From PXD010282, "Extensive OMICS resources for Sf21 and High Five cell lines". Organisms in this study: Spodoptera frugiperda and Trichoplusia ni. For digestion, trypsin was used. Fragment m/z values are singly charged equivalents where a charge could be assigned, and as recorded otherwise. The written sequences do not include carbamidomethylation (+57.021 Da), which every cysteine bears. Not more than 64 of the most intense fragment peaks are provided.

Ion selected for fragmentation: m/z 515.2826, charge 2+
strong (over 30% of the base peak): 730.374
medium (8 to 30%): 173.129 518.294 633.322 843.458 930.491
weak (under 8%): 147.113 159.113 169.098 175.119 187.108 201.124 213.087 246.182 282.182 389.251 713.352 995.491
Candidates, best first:
#1 VSLPDETIR (confidence 99%)
Chemical formula: C44H76N12O16; Calculated mass: 1028.5502 Da; Explained intensity: 96%; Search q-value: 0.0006; Organism: Trichoplusia ni; Precursor neutral mass: 1028.551 Da; Stretches of unproven order: T7-I8
Peak identities:
y1: 175.119
y3: 389.251
y4: 518.294
y5: 633.322
y6: 730.374
y7: 843.458
y8: 930.491
b2: 187.108
y6-NH3: 713.352
b2-H2O: 169.098
b3-H2O: 282.182
a2: 159.113
int. SL-CO: 173.129
int. SL: 201.124
int. PD: 213.087